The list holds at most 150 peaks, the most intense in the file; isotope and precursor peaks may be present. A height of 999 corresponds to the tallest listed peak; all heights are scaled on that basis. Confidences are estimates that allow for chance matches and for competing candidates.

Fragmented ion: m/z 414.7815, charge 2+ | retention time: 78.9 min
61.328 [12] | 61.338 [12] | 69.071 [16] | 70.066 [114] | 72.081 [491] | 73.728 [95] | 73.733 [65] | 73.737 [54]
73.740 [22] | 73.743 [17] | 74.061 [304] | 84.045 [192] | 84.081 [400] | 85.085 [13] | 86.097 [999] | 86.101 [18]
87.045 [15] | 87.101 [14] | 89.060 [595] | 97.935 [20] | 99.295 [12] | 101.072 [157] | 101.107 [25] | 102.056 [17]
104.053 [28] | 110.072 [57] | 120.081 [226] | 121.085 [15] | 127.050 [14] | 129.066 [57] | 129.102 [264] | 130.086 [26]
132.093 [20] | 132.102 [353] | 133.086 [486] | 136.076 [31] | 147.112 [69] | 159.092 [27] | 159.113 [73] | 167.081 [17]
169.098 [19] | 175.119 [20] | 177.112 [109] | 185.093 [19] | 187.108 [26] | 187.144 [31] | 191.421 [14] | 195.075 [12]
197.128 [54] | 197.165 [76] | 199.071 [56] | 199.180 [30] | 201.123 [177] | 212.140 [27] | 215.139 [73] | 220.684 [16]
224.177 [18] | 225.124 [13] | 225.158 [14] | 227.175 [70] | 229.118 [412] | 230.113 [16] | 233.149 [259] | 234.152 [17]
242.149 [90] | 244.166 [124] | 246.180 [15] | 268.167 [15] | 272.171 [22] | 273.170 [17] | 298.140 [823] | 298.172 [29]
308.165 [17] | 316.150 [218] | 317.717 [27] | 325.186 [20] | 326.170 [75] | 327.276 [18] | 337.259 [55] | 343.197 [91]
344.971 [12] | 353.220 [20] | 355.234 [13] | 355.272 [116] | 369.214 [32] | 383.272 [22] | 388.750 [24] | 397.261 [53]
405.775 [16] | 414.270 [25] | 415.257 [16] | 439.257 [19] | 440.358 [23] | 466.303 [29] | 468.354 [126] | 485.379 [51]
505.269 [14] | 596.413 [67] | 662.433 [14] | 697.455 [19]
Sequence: KLIIQTL
Assignment confidence: 0.85
Competing matches: something unlisted (prob. 0.15)
Mods: none
Formula: C39H73N9O10
Theoretical neutral mass: 827.5480 Da
Intensity explained: 36%
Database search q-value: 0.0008
Protein: DNA replication licensing factor MCM2 (NEMVEDRAFT_v1g191344, A7SMI2)
Precursor neutral mass: 827.548 Da
Residues whose order the peaks leave open: K1-I3
Assignments:
  132.102 y1
  233.149 y2
  355.272 b3
  468.354 b4
  596.413 b5
  697.455 b6
  215.139 y2-18
  343.197 y3-18
  224.177 b2-18
  225.158 b2-17
  337.259 b3-18
  101.107 a1
  327.276 a3
  440.358 a4
  405.775 prec-18^2
  355.234 internal IIQ
  74.061 imm T
  84.045 imm Q-17
  84.081 imm K-17
  86.097 imm L/I
  101.072 imm Q
  85.085 imm K-17 isotope
  87.101 imm L/I isotope
  234.152 y2 isotope

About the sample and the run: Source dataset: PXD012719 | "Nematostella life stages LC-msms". Origin (species): Nematostella vectensis. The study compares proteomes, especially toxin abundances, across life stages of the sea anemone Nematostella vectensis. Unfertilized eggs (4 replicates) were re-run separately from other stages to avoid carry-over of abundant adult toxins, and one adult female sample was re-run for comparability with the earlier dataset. Digestion: trypsin. Fragmentation: HCD; instrument: Q Exactive.